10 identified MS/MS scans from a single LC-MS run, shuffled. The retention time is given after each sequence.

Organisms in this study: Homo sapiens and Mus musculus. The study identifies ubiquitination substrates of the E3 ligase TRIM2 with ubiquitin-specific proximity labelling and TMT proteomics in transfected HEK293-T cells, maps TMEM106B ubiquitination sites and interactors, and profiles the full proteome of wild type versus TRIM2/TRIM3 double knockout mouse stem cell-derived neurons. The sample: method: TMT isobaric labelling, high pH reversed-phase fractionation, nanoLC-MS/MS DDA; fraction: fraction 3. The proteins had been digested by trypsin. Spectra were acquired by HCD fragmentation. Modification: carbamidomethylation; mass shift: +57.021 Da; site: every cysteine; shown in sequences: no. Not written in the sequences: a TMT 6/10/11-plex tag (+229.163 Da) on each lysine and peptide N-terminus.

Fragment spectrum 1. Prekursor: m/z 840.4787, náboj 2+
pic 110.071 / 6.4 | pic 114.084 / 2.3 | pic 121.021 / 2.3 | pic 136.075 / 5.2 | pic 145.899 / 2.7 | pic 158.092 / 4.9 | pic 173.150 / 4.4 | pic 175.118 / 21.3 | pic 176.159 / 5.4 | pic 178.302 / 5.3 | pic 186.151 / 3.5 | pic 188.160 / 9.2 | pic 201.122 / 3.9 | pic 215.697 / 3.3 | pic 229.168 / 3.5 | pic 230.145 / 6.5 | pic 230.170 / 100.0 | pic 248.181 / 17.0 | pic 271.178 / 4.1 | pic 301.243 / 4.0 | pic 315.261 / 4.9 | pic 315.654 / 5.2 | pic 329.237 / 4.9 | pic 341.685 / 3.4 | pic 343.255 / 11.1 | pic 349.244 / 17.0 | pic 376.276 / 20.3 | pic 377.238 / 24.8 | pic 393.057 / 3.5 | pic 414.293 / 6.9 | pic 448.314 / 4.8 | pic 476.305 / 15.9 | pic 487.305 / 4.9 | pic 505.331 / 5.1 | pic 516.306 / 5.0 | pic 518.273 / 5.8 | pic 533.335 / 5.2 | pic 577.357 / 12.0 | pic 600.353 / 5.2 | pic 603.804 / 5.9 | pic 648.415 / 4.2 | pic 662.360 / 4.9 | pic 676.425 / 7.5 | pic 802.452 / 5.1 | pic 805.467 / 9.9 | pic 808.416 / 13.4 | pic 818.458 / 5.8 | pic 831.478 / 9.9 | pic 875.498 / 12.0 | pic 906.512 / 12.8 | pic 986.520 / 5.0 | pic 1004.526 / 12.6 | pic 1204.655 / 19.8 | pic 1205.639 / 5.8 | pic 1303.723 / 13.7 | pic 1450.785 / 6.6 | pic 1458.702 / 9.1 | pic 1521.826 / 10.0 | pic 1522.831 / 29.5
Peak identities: 158.092 [y1-NH3], 175.118 [y1], 230.170 [tag ion], 271.178 [y2-NH3], 349.244 [a1], 377.238 [b1], 448.314 [a2], 476.305 [b2], 577.357 [b3], 676.425 [b4], 805.467 [b5], 831.478 [precursor-H2O++], 875.498 [y9], 906.512 [b6], 986.520 [y10-H2O], 1004.526 [y10], 1204.655 [y12], 1303.723 [y13]
Call: FVTVQ(deam)TISGTGALR 0.99
Eluted at 72.0 min

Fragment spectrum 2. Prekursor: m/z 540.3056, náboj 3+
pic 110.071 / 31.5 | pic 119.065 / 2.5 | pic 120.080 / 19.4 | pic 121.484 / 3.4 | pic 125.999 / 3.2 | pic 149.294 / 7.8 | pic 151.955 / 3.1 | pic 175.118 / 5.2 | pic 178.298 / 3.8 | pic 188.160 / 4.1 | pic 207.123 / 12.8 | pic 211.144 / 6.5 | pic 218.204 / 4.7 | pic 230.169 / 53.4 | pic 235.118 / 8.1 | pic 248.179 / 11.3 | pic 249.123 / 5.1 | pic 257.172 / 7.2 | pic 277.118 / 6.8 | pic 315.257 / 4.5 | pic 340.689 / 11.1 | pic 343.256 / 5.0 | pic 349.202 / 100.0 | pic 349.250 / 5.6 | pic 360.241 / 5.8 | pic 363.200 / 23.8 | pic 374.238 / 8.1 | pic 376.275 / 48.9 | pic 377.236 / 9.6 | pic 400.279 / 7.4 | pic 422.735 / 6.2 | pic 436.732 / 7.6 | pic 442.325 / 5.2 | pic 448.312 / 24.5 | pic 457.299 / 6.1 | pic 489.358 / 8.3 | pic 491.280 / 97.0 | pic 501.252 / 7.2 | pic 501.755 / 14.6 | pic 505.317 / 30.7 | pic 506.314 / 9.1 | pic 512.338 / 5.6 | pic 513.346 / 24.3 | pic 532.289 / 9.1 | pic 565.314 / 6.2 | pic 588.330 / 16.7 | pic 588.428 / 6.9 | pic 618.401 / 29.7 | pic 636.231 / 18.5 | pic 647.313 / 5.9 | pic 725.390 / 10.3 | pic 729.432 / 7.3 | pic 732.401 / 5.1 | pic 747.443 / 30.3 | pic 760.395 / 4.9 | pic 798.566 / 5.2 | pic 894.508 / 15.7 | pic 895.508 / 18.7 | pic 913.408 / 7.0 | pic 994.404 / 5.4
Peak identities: 110.071 [immonium H], 120.080 [immonium F], 207.123 [int(PH-CO)], 230.169 [tag ion], 235.118 [int(PH)], 249.123 [int(FE-CO)], 277.118 [int(FE)], 363.200 [b4++], 376.275 [y1], 377.236 [b1], 436.732 [b5++], 491.280 [b2], 501.252 [b6++], 505.317 [y2], 588.330 [b3], 618.401 [y3], 725.390 [b4], 729.432 [y4-H2O], 747.443 [y4], 894.508 [y5]
Call: FNPHFEIEK 0.99
Eluted at 60.1 min

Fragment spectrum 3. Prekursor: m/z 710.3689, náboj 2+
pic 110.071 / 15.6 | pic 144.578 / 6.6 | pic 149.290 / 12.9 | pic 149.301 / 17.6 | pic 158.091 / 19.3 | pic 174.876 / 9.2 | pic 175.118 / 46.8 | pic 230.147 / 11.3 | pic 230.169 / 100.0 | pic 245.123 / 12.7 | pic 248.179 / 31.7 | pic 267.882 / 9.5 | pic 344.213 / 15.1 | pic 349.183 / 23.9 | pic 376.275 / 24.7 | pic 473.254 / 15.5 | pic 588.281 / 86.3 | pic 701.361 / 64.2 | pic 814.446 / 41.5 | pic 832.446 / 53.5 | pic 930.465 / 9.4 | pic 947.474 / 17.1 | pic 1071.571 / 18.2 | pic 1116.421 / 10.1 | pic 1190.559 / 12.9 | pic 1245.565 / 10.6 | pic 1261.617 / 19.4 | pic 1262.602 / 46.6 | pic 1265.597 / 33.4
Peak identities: 158.091 [y1-NH3], 175.118 [y1], 230.169 [tag ion], 245.123 [y2-NH3], 344.213 [b1], 349.183 [y3], 473.254 [b2], 588.281 [b3], 701.361 [b4], 814.446 [b5], 832.446 [y7], 930.465 [y8-NH3], 947.474 [y8]
Call: NEDLLQESSR 0.99
Eluted at 35.8 min

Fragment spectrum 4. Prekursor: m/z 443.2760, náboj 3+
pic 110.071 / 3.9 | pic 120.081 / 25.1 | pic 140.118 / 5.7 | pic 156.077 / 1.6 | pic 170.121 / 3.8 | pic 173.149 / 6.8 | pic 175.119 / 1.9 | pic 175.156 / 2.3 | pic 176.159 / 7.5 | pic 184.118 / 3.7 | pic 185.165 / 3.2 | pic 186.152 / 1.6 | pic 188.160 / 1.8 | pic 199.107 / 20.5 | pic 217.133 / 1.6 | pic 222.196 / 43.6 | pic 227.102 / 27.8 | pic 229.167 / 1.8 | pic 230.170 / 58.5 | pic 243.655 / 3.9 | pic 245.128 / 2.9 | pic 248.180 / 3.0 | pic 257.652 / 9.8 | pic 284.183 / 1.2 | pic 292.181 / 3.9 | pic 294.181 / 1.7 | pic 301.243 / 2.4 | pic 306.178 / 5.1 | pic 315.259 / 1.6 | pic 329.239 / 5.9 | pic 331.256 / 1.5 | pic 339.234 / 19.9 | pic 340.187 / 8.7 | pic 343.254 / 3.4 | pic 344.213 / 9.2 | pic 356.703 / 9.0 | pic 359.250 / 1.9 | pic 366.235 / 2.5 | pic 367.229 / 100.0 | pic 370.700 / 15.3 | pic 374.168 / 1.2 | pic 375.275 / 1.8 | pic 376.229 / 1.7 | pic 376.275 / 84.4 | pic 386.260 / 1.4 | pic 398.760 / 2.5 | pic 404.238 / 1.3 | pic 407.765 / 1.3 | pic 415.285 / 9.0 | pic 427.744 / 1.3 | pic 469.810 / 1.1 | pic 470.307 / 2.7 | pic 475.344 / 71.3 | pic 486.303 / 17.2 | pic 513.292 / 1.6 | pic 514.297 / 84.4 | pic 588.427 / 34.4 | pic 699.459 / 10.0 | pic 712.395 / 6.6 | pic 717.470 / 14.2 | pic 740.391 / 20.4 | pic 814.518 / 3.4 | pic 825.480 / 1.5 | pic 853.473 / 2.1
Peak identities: 110.071 [immonium H], 120.081 [immonium F], 184.118 [b1++], 199.107 [int(PE-CO)], 217.133 [int(FP-CO)], 227.102 [int(PE)], 230.170 [tag ion], 245.128 [int(FP)], 257.652 [b2++], 306.178 [b3++], 339.234 [a1], 340.187 [int(PEL)], 359.250 [y1-NH3], 367.229 [b1], 370.700 [b4++], 374.168 [int(FPE)], 376.275 [y1], 398.760 [y5-H2O++], 407.765 [y5++], 475.344 [y2], 486.303 [a2], 514.297 [b2], 588.427 [y3], 699.459 [y4-H2O], 712.395 [a4], 717.470 [y4], 740.391 [b4], 814.518 [y5], 825.480 [a5], 853.473 [b5]
Call: HFPELVK 0.99
Eluted at 53.5 min

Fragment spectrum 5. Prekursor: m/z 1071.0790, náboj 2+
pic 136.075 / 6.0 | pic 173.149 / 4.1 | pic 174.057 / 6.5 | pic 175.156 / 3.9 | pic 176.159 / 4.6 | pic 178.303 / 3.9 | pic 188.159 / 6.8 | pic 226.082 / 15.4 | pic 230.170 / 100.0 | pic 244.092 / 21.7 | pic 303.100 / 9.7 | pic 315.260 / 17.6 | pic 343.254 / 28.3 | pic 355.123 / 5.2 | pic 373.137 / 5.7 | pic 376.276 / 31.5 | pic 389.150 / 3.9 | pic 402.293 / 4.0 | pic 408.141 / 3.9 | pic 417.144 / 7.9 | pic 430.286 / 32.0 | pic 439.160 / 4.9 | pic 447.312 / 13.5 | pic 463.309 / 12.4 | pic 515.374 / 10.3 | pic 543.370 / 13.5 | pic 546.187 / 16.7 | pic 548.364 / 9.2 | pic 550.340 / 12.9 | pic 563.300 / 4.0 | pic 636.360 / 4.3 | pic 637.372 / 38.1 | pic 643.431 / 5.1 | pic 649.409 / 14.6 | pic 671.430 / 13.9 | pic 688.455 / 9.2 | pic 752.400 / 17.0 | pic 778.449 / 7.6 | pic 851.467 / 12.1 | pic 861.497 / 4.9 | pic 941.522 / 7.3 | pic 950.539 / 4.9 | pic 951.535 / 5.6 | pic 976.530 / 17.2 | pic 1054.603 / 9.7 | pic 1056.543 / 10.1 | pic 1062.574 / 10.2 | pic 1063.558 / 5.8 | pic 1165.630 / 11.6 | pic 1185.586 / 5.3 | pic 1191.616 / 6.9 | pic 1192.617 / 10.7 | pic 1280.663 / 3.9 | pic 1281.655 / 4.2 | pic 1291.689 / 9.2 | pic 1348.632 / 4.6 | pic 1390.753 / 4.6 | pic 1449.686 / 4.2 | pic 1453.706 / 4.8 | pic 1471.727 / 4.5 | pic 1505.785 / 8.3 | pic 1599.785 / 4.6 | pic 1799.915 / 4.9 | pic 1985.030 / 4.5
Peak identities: 230.170 [tag ion], 315.260 [a1], 343.254 [b1], 376.276 [y1], 402.293 [a2], 430.286 [b2], 463.309 [y2], 515.374 [a3], 543.370 [b3], 550.340 [y3], 637.372 [y4], 643.431 [a4], 671.430 [b4], 752.400 [y5], 851.467 [y6], 861.497 [b5], 950.539 [y7], 951.535 [y7 isotope], 976.530 [b6], 1062.574 [precursor-NH3++], 1063.558 [b7], 1165.630 [y9], 1191.616 [b8], 1280.663 [y10], 1453.706 [y11-NH3]
Call: ISLQW(kyn)DSQVVDSSSK 0.90
Eluted at 69.1 min

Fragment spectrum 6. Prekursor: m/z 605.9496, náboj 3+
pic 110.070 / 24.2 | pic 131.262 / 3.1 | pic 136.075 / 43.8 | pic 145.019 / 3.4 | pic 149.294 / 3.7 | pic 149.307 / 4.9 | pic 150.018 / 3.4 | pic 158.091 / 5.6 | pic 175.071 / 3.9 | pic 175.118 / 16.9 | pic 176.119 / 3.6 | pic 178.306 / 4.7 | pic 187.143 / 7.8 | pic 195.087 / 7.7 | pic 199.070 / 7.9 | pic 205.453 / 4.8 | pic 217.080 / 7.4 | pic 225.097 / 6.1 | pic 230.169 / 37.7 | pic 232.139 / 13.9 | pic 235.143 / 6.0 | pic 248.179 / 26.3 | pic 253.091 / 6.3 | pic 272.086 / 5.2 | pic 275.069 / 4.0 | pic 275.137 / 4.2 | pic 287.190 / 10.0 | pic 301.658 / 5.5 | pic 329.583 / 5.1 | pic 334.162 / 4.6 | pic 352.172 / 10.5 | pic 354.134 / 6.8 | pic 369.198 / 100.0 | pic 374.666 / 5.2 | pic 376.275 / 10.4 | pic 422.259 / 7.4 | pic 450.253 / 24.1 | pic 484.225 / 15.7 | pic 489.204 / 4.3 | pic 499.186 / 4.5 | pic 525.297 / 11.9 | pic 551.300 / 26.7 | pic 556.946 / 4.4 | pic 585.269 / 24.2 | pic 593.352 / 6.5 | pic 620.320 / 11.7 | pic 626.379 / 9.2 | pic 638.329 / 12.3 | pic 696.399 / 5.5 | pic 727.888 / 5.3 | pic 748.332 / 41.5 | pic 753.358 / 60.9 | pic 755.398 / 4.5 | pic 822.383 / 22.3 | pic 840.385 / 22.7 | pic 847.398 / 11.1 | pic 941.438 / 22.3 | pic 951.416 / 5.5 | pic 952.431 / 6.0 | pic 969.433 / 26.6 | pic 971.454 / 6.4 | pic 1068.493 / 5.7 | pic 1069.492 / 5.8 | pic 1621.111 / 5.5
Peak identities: 110.070 [immonium H], 136.075 [immonium Y], 158.091 [y1-NH3], 175.118 [y1], 176.119 [y1 isotope], 195.087 [int(HG)], 199.070 [int(SE-H2O)], 217.080 [int(SE)], 225.097 [int(DH-CO)], 230.169 [tag ion], 232.139 [y2], 253.091 [int(DH)], 287.190 [b1], 352.172 [y3-NH3], 369.198 [y3], 374.666 [y6++], 422.259 [a2], 450.253 [b2], 484.225 [y4], 551.300 [b3], 585.269 [y5], 620.320 [b4-H2O], 638.329 [b4], 748.332 [y6], 753.358 [b5], 822.383 [b6-H2O], 840.385 [b6], 847.398 [y7], 941.438 [a7], 951.416 [b7-H2O], 969.433 [b7], 1068.493 [b8], 1069.492 [b8 isotope]
Call: GYTSDSEVYTDHGR 0.99
Eluted at 24.7 min

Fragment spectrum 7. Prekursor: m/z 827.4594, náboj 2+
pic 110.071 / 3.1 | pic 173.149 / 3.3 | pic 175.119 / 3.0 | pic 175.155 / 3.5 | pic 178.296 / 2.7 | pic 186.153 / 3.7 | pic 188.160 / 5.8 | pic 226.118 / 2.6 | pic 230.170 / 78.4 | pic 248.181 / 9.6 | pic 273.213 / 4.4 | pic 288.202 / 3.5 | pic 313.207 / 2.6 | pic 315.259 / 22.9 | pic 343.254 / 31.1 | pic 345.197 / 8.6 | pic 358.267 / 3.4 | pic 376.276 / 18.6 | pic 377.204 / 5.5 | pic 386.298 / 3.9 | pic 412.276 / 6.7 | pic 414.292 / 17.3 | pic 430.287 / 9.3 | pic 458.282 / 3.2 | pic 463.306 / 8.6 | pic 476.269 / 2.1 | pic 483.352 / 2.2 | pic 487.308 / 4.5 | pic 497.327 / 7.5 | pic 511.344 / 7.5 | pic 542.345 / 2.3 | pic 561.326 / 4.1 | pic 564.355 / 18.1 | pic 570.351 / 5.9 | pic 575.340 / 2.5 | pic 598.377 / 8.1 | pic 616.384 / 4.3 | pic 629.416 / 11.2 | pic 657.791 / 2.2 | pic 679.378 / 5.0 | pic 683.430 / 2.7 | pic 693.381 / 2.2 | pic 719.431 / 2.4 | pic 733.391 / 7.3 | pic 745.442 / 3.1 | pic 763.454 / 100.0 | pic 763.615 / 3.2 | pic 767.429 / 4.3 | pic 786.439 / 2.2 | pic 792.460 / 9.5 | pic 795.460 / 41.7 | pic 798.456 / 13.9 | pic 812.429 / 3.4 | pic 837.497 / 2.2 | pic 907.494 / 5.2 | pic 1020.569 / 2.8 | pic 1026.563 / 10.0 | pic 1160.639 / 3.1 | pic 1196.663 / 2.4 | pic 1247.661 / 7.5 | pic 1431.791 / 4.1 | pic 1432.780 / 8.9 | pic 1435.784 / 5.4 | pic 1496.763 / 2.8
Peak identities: 230.170 [tag ion], 315.259 [a1], 343.254 [b1], 358.267 [y1-H2O], 376.276 [y1], 412.276 [b2-H2O], 430.287 [b2], 463.306 [y2], 487.308 [b3], 564.355 [y3], 679.378 [y4], 683.430 [b5-CH4SO], 792.460 [y5], 795.460 [precursor-CH4SO++], 798.456 [b6-CH4SO], 907.494 [y6], 1020.569 [y7], 1026.563 [b8-CH4SO], 1160.639 [y9-CH4SO], 1247.661 [y10-CH4SO]
Call: ISGM(ox)IDLDTSK 0.95 or VTGM(ox)IDLDTSK 0.05
More than one peptide fits the precursor and some of the fragments.
Eluted at 57.4 min

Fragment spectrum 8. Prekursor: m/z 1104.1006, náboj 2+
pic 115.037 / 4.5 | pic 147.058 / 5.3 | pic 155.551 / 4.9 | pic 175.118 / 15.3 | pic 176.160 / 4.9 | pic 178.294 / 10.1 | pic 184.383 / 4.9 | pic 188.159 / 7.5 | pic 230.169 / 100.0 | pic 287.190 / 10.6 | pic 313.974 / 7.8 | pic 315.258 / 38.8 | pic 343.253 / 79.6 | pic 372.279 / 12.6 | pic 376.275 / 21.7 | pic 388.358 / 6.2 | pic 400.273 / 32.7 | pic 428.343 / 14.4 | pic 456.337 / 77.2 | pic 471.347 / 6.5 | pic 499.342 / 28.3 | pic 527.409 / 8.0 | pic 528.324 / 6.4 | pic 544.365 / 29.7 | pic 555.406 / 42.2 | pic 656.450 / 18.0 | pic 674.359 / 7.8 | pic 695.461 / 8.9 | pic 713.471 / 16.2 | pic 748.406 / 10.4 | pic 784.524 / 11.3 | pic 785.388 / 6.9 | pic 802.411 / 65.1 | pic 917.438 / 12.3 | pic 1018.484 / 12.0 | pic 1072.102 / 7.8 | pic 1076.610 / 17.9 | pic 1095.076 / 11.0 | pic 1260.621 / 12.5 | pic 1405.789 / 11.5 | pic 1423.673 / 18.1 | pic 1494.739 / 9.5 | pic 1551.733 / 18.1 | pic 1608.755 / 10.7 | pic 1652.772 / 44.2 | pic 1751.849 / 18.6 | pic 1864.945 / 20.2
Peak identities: 175.118 [y1], 230.169 [tag ion], 315.258 [a1], 343.253 [b1], 428.343 [a2], 456.337 [b2], 527.409 [a3], 555.406 [b3], 656.450 [b4], 674.359 [y8], 695.461 [b5-H2O], 713.471 [b5], 784.524 [b6], 785.388 [y9-NH3], 802.411 [y9], 917.438 [y10], 1018.484 [y11], 1076.610 [b8], 1095.076 [precursor-H2O++], 1260.621 [y13], 1405.789 [b11], 1423.673 [y14], 1494.739 [y15], 1551.733 [y16], 1652.772 [y17], 1751.849 [y18], 1864.945 [y19]
Call: LLVTGAYEITDQSGGAGGLR 0.99
Eluted at 78.1 min

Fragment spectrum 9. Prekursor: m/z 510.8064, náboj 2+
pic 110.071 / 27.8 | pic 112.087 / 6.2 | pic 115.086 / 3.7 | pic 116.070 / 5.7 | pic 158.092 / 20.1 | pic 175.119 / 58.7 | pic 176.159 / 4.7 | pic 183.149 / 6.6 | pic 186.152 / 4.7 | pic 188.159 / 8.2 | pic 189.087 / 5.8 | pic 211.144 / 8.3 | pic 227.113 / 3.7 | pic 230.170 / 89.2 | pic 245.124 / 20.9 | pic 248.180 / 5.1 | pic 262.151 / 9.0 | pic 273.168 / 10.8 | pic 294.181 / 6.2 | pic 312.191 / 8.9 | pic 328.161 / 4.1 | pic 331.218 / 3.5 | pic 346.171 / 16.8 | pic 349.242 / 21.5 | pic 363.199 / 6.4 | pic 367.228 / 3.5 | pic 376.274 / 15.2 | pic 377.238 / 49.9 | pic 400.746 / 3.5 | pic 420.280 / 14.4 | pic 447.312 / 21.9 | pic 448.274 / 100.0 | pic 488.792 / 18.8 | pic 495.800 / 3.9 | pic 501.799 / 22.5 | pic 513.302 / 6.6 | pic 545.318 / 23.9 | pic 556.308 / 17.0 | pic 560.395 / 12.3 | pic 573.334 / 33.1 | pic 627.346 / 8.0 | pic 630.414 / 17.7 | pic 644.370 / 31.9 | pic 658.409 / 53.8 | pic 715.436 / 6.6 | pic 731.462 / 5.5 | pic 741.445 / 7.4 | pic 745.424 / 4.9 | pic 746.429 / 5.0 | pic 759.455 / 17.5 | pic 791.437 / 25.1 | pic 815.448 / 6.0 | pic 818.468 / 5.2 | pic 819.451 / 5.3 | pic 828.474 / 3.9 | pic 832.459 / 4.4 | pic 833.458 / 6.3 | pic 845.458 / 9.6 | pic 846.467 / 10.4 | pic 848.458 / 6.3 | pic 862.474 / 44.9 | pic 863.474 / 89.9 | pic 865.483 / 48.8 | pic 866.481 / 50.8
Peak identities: 112.087 [immonium R-NH3], 158.092 [y1-NH3], 175.119 [y1], 183.149 [int(PL-CO)], 189.087 [int(TS)], 211.144 [int(PL)], 230.170 [tag ion], 245.124 [y2-NH3], 262.151 [y2], 294.181 [int(PLT-H2O)], 312.191 [int(PLT)], 346.171 [y3-NH3], 349.242 [a1], 363.199 [y3], 377.238 [b1], 420.280 [a2], 448.274 [b2], 501.799 [precursor-H2O++], 556.308 [y5-NH3], 573.334 [y5], 627.346 [y6-NH3], 630.414 [a4], 644.370 [y6], 658.409 [b4], 731.462 [a5], 741.445 [b5-H2O], 759.455 [b5], 828.474 [b6-H2O]
Call: FAPLTSR 0.99
Eluted at 47.0 min

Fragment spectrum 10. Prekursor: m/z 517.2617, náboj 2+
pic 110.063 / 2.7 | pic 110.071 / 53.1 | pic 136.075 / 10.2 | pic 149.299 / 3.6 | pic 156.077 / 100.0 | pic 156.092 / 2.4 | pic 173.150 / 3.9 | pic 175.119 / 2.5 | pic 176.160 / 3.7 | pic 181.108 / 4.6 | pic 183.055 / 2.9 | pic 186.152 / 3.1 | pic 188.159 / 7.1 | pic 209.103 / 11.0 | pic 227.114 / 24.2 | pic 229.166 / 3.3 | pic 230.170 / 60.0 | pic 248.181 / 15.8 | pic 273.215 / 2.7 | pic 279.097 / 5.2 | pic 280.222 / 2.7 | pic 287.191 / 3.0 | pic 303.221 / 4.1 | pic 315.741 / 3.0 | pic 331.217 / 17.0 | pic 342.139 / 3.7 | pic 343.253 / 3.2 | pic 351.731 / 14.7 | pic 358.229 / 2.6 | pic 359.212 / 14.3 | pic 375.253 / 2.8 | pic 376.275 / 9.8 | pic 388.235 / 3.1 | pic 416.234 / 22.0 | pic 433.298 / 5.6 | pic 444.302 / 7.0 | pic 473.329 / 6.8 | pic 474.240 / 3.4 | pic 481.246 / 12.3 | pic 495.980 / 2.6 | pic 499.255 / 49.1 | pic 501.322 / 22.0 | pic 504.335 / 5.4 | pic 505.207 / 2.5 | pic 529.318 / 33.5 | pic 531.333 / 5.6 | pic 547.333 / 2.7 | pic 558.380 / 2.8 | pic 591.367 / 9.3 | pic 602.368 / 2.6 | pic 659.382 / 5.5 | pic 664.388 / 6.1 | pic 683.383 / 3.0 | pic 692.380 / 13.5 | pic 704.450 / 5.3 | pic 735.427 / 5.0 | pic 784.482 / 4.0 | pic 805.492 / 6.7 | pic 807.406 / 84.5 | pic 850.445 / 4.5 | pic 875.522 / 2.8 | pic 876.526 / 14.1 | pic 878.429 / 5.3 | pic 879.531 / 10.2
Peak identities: 110.071 [immonium H], 136.075 [immonium Y], 156.077 [y1], 209.103 [y2-H2O], 227.114 [y2], 230.170 [tag ion], 279.097 [int(YD)], 331.217 [a1], 342.139 [y3], 359.212 [b1], 388.235 [a2], 416.234 [b2], 501.322 [a3], 505.207 [y4], 529.318 [b3], 664.388 [a4], 692.380 [b4], 807.406 [b5]
Call: EGIYDAH 0.98
Eluted at 26.0 min